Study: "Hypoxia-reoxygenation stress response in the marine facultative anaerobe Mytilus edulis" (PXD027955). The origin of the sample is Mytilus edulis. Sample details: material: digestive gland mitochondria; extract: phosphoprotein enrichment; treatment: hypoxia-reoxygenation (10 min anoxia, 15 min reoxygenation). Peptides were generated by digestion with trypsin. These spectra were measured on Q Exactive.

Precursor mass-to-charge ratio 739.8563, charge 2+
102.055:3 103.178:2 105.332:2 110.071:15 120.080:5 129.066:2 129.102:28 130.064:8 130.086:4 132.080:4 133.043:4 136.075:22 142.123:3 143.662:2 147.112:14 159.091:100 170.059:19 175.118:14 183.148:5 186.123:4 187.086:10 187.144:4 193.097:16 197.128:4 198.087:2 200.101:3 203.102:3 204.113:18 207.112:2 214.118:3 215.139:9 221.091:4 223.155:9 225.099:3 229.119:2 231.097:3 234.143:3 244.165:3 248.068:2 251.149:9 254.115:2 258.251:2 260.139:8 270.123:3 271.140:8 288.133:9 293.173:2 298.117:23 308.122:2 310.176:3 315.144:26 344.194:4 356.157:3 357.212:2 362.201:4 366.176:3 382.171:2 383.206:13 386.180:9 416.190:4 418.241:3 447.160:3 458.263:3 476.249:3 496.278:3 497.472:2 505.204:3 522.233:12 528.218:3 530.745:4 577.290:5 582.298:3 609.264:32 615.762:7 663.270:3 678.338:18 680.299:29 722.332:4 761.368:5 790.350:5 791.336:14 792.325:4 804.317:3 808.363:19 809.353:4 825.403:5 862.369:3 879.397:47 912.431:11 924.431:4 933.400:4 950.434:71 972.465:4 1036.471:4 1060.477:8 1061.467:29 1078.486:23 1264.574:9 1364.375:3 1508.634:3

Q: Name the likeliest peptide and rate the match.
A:
1) LTWQAAQASC[Carbamidomethyl]QSK - 99%

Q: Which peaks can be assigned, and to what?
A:
- 147.112: y1 +K
- 234.143: y2 +S
- 362.201: y3 +Q
- 522.233: y4 +C[Carbamidomethyl]
- 609.264: y5 +S
- 680.299: y6 +A
- 808.363: y7 +Q
- 879.397: y8 +A
- 950.434: y9 +A
- 1078.486: y10 +Q
- 1264.574: y11 +W
- 215.139: b2 +LT
- 129.102: y1-H2O
- 130.086: y1-NH3
- 344.194: y3-H2O
- 505.204: y4-NH3
- 663.270: y6-NH3
- 790.350: y7-H2O
- 791.336: y7-NH3
- 862.369: y8-NH3
- 933.400: y9-NH3
- 1060.477: y10-H2O
- 1061.467: y10-NH3
- 530.745: y10-H2O²⁺
- 197.128: b2-H2O
- 383.206: b3-H2O
- 582.298: b5-H2O
- 187.144: a2
- 200.101: internal QA
- 248.068: internal SC[Carbamidomethyl]
- 260.139: internal TW-CO
- 270.123: internal TW-H2O
- 271.140: internal QAA
- 288.133: internal TW
- 315.144: internal WQ
- 386.180: internal WQA
- 416.190: internal TWQ
- 133.043: imm C(cam)
- 159.091: imm W

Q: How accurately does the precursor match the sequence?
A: The theoretical m/z is 739.8565, which gives an error of -0.2 ppm.

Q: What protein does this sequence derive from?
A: MRC (MEDL_36168, A0A8S3SR80), residues 232 to 244.

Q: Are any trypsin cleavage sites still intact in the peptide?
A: No missed sites.